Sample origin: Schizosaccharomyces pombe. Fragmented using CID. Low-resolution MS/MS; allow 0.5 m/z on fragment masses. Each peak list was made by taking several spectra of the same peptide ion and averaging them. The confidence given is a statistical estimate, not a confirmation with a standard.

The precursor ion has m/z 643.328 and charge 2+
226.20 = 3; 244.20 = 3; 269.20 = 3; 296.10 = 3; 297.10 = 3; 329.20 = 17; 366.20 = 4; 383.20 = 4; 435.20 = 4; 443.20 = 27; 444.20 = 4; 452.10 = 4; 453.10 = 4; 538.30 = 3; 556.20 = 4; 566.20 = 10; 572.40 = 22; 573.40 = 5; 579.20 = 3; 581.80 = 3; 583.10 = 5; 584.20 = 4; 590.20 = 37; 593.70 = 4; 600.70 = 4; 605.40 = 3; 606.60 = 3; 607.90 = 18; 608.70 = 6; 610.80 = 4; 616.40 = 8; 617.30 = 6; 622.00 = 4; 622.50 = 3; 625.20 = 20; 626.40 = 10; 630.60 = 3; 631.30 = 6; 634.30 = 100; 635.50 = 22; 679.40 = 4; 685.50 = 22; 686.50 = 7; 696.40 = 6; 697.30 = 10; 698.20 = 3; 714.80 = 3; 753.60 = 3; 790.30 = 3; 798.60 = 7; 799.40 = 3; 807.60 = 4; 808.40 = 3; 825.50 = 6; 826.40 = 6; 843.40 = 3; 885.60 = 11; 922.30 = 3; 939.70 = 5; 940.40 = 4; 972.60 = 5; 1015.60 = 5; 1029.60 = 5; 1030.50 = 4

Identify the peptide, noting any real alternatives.
QGAGSSLLENPGR
Assignment confidence: confident
Alternatives: none

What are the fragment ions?
mz,ion
634.30,parent-H2O²⁺
443.20,y4 or y8²⁺
685.50,y6
572.40,y5
329.20,y3
885.60,y8
798.60,y7
825.50,b9-H2O
696.40,b8-H2O
972.60,y9
1029.60,y10
383.20,b5-H2O
1030.50,y10 13C
799.40,y7 13C

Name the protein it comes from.
tRNA-dihydrouridine(47) synthase [NAD(P)(+)] (dus3, Q9UTH9), residues 348 to 360.

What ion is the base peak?
The ion parent-H2O²⁺ accounts for m/z 634.30: the whole peptide after loss of water.

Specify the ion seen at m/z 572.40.
Peak m/z 572.40 -> y5: the last 5 residues (ENPGR), charge 1+.